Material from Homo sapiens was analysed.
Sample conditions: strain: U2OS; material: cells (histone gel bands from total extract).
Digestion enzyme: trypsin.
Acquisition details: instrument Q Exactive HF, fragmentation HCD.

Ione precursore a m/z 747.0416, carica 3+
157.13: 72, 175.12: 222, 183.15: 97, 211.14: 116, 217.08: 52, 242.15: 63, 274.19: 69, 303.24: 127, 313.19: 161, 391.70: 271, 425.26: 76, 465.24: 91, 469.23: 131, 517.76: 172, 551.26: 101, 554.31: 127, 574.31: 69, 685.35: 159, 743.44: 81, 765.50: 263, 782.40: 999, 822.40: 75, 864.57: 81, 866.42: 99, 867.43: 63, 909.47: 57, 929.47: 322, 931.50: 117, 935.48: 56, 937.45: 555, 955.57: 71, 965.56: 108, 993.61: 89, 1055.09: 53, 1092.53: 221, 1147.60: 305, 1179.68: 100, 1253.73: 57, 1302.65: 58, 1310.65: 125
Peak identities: 175.12 y1 +R; 425.26 y3 +LH; 554.31 y4 +E; 685.35 y5 +M; 782.40 y6 +P; 391.70 y6²⁺; 929.47 y7 +F; 465.24 y7²⁺; 1092.53 y8 +Y; 1302.65 y10 +PL; 551.26 b4; 866.42 b7 +PAF; 937.45 b8 +A; 469.23 b8²⁺; 517.76 b9²⁺ +P; 1147.60 b10 +L; 574.31 b10²⁺; 1310.65 b11 +Y; 183.15 PL-CO internal; 211.14 PL internal
Putative peptide: NK[+56.0262]DHPAFAPLYFPMELHR
Match probability: 65%
Precursor neutral mass: 2238.103 Da